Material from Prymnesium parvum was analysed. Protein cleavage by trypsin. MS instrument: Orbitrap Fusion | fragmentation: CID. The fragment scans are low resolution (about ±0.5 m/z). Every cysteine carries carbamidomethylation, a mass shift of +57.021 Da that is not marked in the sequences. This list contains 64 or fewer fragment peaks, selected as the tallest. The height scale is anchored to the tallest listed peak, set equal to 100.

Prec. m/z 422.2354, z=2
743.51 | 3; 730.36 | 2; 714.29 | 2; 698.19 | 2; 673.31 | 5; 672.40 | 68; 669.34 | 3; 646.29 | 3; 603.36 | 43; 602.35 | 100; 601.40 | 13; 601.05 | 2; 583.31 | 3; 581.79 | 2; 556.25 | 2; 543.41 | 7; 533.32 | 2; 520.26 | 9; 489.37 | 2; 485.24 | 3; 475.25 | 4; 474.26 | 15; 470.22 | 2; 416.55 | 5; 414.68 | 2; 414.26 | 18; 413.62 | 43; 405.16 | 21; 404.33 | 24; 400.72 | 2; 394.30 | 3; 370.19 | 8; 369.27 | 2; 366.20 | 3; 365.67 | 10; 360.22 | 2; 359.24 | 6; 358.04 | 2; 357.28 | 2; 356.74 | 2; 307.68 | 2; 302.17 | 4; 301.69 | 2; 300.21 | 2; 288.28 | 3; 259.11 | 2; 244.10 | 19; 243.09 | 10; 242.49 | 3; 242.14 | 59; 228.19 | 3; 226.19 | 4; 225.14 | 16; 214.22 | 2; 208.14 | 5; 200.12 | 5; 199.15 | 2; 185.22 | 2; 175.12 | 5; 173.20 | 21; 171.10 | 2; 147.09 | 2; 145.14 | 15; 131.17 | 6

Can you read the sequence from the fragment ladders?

Converting the precursor at m/z 422.2354 (2+) to neutral mass gives 842.456 Da.

y ladder (C-terminus first), start = water + proton (19.018):
y1 175.12: +156.10 = R
y2 288.28: +113.16 = L/I
y3 359.24: +70.96 = A
y4 474.26: +115.02 = D
y5 602.35: +128.09 = K/Q
y6 730.36: +128.01 = K/Q
Beyond the last y ion, up to the whole peptide (MH+): 113.10 = L/I

b series, reading in from the N-terminus, initial value a proton (1.007):
b2 242.14: +241.13 = a mass that would fit K/Q + L/I
b3 370.19: +128.05 = K/Q
b4 485.24: +115.05 = D
b5 556.25: +71.01 = A
b6 669.34: +113.09 = L/I
Taking water and the last b ion from MH+ leaves 156.11 = R

Result: LQQDALR, 842.461 Da (calculated). The ladders do not distinguish L from I or K from Q.

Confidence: high
Ions assigned: {"y5": 602.35, "b2": 242.14, "prec-H2O(2+)": 413.62, "y5 13C": 603.36, "b2-NH3": 225.14, "y4": 474.26, "y6(2+)": 365.67, "b3": 370.19, "y3": 359.24, "y1": 175.12, "y4 13C": 475.25, "b4": 485.24, "y2": 288.28, "b6": 669.34, "a2": 214.22, "y6": 730.36, "b5": 556.25}